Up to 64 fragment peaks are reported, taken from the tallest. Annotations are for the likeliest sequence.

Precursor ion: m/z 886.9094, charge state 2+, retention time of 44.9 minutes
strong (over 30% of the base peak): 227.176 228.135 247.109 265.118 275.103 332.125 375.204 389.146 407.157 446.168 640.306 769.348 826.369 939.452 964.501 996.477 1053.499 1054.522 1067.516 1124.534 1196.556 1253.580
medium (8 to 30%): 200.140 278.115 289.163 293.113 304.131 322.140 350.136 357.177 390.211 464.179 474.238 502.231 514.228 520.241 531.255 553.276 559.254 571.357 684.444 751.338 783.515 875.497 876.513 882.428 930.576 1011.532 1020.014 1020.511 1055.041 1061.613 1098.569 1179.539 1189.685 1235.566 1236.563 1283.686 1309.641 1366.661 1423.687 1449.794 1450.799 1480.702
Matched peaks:
289.16	y2
390.21	y3
553.28	y4
640.31	y5
769.35	y6
882.43	y7
996.48	y8
1067.52	y9
1253.58	y10
1366.66	y11
1480.70	y12
293.11	b2
407.16	b3
520.24	b4
751.34	y6-H2O
1235.57	y10-H2O
275.10	b2-H2O
389.15	b3-H2O
502.23	b4-H2O
265.12	a2
357.18	int. NIE
1236.56	y10-H2O+i
Ranking:
- EYNIE(cam)ANIESYTNR - 60%
- EYNIEANIE(cam)SYTNR - 10%
- something else - 30%

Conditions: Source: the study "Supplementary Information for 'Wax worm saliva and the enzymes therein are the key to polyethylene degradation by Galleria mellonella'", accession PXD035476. The sample is from Galleria mellonella. Enzyme: trypsin. Run on Q Exactive HF.